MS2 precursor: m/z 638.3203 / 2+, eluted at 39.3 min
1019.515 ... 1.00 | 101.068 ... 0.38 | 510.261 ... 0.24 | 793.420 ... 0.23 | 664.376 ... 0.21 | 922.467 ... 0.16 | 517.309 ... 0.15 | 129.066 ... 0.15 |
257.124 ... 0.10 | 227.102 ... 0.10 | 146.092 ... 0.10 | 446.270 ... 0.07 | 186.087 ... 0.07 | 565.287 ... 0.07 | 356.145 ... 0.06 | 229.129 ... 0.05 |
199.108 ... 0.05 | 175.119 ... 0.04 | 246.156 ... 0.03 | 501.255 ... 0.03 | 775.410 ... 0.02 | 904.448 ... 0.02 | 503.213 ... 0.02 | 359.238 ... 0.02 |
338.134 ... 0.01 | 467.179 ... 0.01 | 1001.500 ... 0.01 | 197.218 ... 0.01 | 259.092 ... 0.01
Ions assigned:
m/z 175.119: y1
m/z 246.156: y2
m/z 359.238: y3
m/z 446.270: y4
m/z 517.309: y5
m/z 664.376: y6
m/z 793.420: y7
m/z 922.467: y8
m/z 1019.515: y9
m/z 510.261: y9(2+)
m/z 129.066: b2
m/z 257.124: b3
m/z 775.410: y7-H2O
m/z 904.448: y8-H2O
m/z 1001.500: y9-H2O
m/z 501.255: y9-H2O(2+)
m/z 565.287: y10-H2O(2+)
m/z 229.129: a3
m/z 186.087: internal GQ
m/z 199.108: internal PE-CO
m/z 227.102: internal PE
m/z 259.092: internal EE
m/z 338.134: internal PEE-H2O
m/z 356.145: internal PEE
m/z 503.213: internal PEEF
Matches:
* AGQPEEFASLAR 99%
PTMs: none | Molecular formula: C55H86N16O19 | Theoretical neutral mass: 1274.6255 Da | Error: +0.4 ppm | Explained intensity: 85% | Bond coverage: 10 of 11 | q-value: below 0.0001 | Stretches of unproven order: A1-G2

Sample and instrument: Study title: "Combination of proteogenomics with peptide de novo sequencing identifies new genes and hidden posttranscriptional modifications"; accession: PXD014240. The sample originates from Sordaria macrospora. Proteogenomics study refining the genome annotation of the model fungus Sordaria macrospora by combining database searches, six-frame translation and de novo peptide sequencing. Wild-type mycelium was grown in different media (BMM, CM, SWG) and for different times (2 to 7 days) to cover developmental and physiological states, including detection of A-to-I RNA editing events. Enzyme: trypsin.